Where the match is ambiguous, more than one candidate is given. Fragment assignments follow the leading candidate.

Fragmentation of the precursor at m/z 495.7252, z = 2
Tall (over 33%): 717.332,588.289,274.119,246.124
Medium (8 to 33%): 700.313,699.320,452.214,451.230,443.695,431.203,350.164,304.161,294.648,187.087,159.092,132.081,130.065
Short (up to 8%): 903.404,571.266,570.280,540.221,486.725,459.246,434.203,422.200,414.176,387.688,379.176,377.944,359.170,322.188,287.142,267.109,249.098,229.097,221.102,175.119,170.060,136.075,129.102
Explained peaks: y2+ (304.161), y3+ (451.230), y4+ (588.289), y4++ (294.648), y5+ (717.332), y5++ (359.170), y6+ (903.404), y6++ (452.214), b2+ (274.119), b4+ (540.221), b6++ (422.200), y3-NH3+ (434.203), y4-H2O+ (570.280), y4-NH3+ (571.266), y5-H2O+ (699.320), y5-H2O++ (350.164), y6-NH3++ (443.695), a2+ (246.124), parent-H2O++ (486.725), internal EH-H2O (249.098), internal EH (267.109), internal EHF (414.176), immonium W (159.092)
Peptide candidates:
* SWEHFRE [99%]
Mods: none
Calculated mass: 989.4355 Da
Bond coverage: 6 of 6
From protein: N-acetylmuramoyl-L-alanine amidase (pglyrp2, A0A8P4G1N3)
Neutral mass: 989.436 Da

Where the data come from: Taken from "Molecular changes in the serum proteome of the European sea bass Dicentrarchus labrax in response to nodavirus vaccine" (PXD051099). The sample is from Dicentrarchus labrax. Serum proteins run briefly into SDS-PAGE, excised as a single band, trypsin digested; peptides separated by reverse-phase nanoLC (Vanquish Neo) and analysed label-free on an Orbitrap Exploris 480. Cleavage enzyme: trypsin. MS/MS acquired on Orbitrap Exploris 480.